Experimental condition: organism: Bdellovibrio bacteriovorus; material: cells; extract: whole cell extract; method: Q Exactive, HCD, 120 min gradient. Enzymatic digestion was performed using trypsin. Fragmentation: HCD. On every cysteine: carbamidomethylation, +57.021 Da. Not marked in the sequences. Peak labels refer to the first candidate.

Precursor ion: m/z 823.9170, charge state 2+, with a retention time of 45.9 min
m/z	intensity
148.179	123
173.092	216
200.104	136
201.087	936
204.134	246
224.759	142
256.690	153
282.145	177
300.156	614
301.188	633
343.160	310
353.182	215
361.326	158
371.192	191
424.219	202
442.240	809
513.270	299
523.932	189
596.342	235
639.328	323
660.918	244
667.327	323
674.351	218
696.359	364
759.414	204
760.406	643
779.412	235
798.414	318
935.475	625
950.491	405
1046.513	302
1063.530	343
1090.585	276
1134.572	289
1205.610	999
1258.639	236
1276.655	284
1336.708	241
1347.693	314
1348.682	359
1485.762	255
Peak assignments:
  204.134 y2 +GK
  442.240 y4 +TH
  798.414 y7 +IQD
  935.475 y8 +H
  1063.530 y9 +Q
  1134.572 y10 +A
  1276.655 y12 +AA
  1347.693 y13 +A
  674.351 y13^2+
  201.087 b2 +EA
  300.156 b3 +V
  371.192 b4 +A
  513.270 b6 +AA
  1090.585 b11
  1205.610 b12 +D
  667.327 y6-H2O
  1046.513 y9-NH3
  1258.639 y12-H2O
  282.145 b3-H2O
  353.182 b4-H2O
  424.219 b5-H2O
  173.092 a2
  200.104 internal AQ
Proposed peptides:
  EAVAAAAQHIQDTHGK 99%
Formula: C69H111N23O24
Calculated mass: 1645.8172 Da
Share of listed intensity explained: 62%
Cleavages seen: 10 of 15
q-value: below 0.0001
Neutral mass: 1645.819 Da
Stretches of unproven order: E1-A2, I10-Q11, T13-H14, G15-K16